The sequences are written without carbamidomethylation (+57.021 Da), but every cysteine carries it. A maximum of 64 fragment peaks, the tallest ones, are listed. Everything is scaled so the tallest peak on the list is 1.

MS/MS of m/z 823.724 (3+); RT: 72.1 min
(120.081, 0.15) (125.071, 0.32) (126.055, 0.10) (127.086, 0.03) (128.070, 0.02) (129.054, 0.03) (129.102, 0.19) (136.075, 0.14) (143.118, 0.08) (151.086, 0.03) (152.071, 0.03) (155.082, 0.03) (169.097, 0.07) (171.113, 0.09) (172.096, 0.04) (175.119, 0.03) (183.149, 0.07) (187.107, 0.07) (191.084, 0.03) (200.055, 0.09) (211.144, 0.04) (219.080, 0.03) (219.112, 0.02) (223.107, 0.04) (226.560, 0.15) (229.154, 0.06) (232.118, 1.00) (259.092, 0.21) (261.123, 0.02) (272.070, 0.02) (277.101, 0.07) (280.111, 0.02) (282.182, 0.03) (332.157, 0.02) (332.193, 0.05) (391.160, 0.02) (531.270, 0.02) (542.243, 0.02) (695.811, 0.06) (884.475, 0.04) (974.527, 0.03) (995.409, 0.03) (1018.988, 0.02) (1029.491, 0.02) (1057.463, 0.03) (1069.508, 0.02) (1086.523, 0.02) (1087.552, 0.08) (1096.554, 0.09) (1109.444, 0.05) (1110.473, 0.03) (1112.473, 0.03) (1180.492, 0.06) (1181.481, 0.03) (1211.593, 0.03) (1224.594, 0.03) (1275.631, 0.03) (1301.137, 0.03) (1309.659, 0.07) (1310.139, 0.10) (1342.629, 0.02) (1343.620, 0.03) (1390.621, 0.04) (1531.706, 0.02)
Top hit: M[Oxidation]AITPYYASLMDPDNPKCPIR
Match confidence: very likely
Other possibilities: n/a
PTMs: oxidation on M1
Elemental formula: C108H169N27O33S3
Intensity explained: 11%
Backbone bonds with an ion: 8 of 20
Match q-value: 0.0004
Protein: L-lysine 2,3-aminomutase (Ferpe_0541, H9UAY6)
Protein positions: 59-79
Ions assigned: 136.075 [imm Y]; 155.082 [b_2-CH4SO]; 175.119 [y_1]; 191.084 [a_2]; 219.080 [b_2]; 332.157 [b_3]; 884.475 [y_7]; 1018.988 [y_17(2+)]; 1069.508 [y_18(2+)]; 1096.554 [y_9]; 1211.593 [y_10]; 1342.629 [y_11]

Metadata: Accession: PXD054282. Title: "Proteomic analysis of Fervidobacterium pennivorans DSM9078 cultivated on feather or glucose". The analysed material came from Fervidobacterium pennivorans DSM 9078. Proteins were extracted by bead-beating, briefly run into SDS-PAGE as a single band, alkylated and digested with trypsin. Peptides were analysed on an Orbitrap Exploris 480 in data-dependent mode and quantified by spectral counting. Experimental condition: strain: DSM 9078; genome: CP003260. Digestion: trypsin. Instrument | Orbitrap Exploris 480.